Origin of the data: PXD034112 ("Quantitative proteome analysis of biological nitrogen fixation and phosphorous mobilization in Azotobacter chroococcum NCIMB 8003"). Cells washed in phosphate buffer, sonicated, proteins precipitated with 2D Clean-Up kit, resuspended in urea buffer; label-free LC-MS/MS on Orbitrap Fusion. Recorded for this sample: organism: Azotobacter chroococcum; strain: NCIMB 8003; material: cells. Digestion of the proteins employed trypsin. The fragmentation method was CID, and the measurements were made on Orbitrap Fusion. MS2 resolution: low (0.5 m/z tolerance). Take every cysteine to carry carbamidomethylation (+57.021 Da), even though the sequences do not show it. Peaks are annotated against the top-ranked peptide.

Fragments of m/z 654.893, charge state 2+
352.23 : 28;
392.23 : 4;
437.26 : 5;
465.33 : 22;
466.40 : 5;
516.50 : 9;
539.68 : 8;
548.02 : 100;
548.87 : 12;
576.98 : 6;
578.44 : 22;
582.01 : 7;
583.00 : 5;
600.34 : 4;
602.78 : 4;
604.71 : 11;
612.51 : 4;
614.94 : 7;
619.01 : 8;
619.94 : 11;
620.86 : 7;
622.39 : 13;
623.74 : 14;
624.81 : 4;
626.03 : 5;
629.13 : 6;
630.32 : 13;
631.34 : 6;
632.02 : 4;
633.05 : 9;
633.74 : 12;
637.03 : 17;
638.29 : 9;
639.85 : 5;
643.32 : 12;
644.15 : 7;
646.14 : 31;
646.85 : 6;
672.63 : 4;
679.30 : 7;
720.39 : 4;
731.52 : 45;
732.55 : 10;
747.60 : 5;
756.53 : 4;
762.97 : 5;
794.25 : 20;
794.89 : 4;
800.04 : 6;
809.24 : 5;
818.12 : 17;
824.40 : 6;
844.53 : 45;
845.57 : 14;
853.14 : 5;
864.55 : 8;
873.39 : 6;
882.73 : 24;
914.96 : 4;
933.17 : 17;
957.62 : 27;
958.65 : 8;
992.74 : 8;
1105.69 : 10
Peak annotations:
516.50,y5
630.32,y6
731.52,y7
844.53,y8
957.62,y9
548.02,y10(2+)
352.23,b3
465.33,b4
578.44,b5
864.55,b8
992.74,b9
1105.69,b10
437.26,a4
646.14,precursor-H2O(2+)
466.40,b4 13C
631.34,y6 13C
732.55,y7 13C
845.57,y8 13C
958.65,y9 13C
Shortlist:
#1 TLHLITNAQIGK (confidence 0.99)
Formula: C58H101N17O17; Monoisotopic mass: 1307.7561 Da; Matched intensity: 53%; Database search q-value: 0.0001; Measured neutral mass: 1307.771 Da